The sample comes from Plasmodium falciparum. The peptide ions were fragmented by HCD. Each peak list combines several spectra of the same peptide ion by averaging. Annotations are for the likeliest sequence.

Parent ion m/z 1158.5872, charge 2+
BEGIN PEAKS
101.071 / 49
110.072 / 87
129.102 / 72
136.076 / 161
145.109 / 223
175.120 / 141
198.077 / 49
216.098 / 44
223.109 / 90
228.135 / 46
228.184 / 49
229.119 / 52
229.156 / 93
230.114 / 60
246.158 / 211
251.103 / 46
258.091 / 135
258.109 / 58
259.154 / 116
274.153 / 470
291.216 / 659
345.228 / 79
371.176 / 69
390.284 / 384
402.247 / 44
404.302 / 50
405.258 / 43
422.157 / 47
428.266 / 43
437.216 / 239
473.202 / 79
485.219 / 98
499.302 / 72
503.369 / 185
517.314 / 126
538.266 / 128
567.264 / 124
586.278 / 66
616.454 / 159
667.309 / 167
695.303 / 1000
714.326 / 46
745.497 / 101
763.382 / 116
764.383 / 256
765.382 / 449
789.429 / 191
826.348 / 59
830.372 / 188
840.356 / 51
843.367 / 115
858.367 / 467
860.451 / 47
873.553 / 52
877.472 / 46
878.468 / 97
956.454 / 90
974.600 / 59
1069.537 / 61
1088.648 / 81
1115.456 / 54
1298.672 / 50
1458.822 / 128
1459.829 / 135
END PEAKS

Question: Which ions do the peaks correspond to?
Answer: 291.216 is y1, 390.284 is y2, 503.369 is y3, 616.454 is y4, 745.497 is y5, 873.553 is y6, 974.600 is y7, 1088.648 is y8, 1458.822 is y11, 274.153 is b1, 437.216 is b2, 695.303 is b4, 858.367 is b5, 1115.456 is b7, 840.356 is b5-H2O, 246.158 is a1, 538.266 is a3, 667.309 is a4, 830.372 is a5, 216.098 is NT internal, 228.135 is IN internal, 230.114 is TQ internal, 258.091 is PC[Carbamidomethyl] internal, 258.109 is QE internal, 371.176 is PC[Carbamidomethyl]I internal, 422.157 is YEE internal, 473.202 is NTQE internal, 485.219 is PC[Carbamidomethyl]IN internal, 714.326 is PC[Carbamidomethyl]INTQ internal, 101.071 is imm Q, 136.076 is imm Y, 145.109 is cleaved tag, 1459.829 is y11 iso1

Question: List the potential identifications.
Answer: [iTRAQ4plex]-EYEEYPC[Carbamidomethyl]INTQELIVK[iTRAQ4plex] - 0.99

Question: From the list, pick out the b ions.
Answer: b1, b2, b4, b5 and b7.

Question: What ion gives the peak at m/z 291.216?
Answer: m/z 291.216 represents y1, namely the last residue (K), charge 1+.

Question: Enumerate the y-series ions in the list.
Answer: y1, y2, y3, y4, y5, y6, y7, y8 and y11.